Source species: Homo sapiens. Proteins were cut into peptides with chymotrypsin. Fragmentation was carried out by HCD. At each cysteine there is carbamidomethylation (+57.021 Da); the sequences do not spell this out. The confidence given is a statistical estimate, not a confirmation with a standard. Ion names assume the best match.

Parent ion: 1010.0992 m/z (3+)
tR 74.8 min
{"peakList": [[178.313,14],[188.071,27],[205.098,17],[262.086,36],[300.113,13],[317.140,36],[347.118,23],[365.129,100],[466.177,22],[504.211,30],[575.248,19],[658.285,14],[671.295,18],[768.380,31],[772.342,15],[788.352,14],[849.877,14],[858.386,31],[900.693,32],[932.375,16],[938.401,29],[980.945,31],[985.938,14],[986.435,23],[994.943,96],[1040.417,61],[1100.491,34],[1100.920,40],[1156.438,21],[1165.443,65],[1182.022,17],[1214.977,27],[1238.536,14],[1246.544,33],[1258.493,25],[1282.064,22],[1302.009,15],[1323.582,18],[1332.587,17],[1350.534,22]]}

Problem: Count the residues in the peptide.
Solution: The peptide is 25 residues long.

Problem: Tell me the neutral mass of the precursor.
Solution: Take the m/z, subtract 1.00728, multiply what remains by 3, and you get 3027.276 Da.

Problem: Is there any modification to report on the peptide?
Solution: Modifications to report: none.

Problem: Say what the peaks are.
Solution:
mz,ion
205.098,y1+
365.129,y2+
466.177,y3+
1040.417,y8+
317.140,b2+
671.295,b5+
772.342,b6+
932.375,b7+
858.386,b15++
938.401,b16++
994.943,b17++
1100.491,b19++
1182.022,b20++
1246.544,b21++
1282.064,b22++
1332.587,b23++
347.118,y2-H2O+
300.113,b2-NH3+
849.877,b15-NH3++
985.938,b17-H2O++
986.435,b17-NH3++
1323.582,b23-H2O++
262.086,internal TC
504.211,internal PNYE
575.248,internal PNYEA

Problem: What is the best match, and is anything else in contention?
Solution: CRPQETCKEQGGQGVCLPNYEATCW, 99%

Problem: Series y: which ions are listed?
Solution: y1, y2, y3 and y8.

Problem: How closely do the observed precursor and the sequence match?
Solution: The computed m/z is 1010.0983; the error is therefore +0.9 ppm.